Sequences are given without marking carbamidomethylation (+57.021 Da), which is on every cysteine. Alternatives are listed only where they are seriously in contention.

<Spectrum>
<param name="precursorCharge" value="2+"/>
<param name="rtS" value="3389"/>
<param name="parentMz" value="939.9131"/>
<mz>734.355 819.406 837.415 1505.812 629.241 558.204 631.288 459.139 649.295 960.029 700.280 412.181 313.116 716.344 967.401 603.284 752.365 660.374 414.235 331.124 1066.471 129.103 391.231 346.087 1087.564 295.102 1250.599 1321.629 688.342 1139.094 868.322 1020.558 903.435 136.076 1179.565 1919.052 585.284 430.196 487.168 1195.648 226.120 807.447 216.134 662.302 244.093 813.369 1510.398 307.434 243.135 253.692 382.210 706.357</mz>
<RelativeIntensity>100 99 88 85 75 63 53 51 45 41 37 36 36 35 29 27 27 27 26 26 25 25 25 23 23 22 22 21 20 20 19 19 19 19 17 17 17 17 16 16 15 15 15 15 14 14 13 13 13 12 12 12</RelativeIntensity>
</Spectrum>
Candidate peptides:
#1 (+42.01)-ADDDVAALVVDNGSGMCK (0.90)
Monoisotopic mass: 1877.8135 Da
Cleavages seen: 7 of 17
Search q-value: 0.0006
Precursor neutral mass: 1877.812 Da
Fragment annotation:
m/z 129.103: y1-H2O
m/z 346.087: internal-DDD
m/z 459.139: b4
m/z 558.204: b5
m/z 629.241: b6
m/z 700.280: b7
m/z 813.369: b8
m/z 868.322: y8
m/z 967.401: y9
m/z 1066.471: y10
m/z 1179.565: y11
m/z 1250.599: y12
m/z 1321.629: y13

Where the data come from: Proteomic comparison of mechanical injury-induced cysts and early stolons of the immortal jellyfish Turritopsis sp., focusing on extracellular signal sensing and translation initiation. Three biological replicates of each stage were analysed label-free. The sample: organism: Turritopsis sp; material: early stolon; treatment: mechanical injury. Protease used: trypsin. Mass spectrometer LTQ Orbitrap, fragmentation HCD.